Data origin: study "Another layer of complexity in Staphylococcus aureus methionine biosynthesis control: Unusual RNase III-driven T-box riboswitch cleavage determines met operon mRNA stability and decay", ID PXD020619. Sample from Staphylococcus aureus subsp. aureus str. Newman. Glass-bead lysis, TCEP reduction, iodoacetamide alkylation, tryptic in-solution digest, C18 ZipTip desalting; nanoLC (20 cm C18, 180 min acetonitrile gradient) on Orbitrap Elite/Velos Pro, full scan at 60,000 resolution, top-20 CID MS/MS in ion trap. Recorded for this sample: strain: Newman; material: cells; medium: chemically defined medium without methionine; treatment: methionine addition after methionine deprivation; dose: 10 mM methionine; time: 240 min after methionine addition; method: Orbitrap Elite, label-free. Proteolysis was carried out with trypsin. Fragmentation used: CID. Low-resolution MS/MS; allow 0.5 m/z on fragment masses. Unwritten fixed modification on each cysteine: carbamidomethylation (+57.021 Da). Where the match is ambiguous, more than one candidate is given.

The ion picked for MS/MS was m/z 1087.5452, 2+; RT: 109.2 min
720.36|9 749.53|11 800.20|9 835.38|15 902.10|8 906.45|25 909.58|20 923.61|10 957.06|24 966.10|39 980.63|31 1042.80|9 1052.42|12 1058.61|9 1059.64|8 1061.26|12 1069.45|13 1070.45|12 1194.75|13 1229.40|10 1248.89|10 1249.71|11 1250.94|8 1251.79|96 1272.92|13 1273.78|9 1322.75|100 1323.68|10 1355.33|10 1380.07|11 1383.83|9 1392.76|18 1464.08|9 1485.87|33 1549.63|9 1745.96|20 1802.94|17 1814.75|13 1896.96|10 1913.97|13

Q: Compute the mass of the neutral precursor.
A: By the relation M = (m/z − 1.00728) × 2, M is 2173.076 Da.

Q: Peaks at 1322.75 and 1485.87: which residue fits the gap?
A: The distance between the peaks is 163.12, which fits the residue mass of tyrosine (Y), 163.06.

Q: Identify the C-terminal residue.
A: Lysine (K).

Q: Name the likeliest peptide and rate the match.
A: NEQGPYYAGLTACYLLVNK (prob. 90%)

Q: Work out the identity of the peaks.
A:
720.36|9 [unknown] 749.53|11 [y6+] 800.20|9 [unknown] 835.38|15 [b7-NH3+] 902.10|8 [y16++] 906.45|25 [b8-NH3+] 909.58|20 [y7+] 923.61|10 [b8+] 957.06|24 [y17-H2O++] 966.10|39 [y17++] 980.63|31 [y8+] 1042.80|9 [unknown] 1052.42|12 [unknown] 1058.61|9 [unknown] 1059.64|8 [unknown] 1061.26|12 [unknown] 1069.45|13 [unknown] 1070.45|12 [unknown] 1194.75|13 [y10+] 1229.40|10 [unknown] 1248.89|10 [unknown] 1249.71|11 [unknown] 1250.94|8 [unknown] 1251.79|96 [y11+] 1272.92|13 [unknown] 1273.78|9 [unknown] 1322.75|100 [y12+] 1323.68|10 [y12+ 13C] 1355.33|10 [unknown] 1380.07|11 [unknown] 1383.83|9 [unknown] 1392.76|18 [unknown] 1464.08|9 [unknown] 1485.87|33 [y13+] 1549.63|9 [unknown] 1745.96|20 [y15+] 1802.94|17 [y16+] 1814.75|13 [unknown] 1896.96|10 [b17-NH3+] 1913.97|13 [b17+]

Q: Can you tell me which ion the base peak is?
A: m/z 1322.75: y12+, the last 12 residues (AGLTACYLLVNK), charge 1+.

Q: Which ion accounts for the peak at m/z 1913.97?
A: m/z 1913.97 is b17+: the first 17 residues (NEQGPYYAGLTACYLLV), charge 1+.

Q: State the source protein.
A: Uncharacterized protein (NWMN_0576, A0A0H3K7A0), residues 94 to 112.

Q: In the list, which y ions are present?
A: y6, y7, y8, y10, y11, y12, y13, y15, y16 and y17.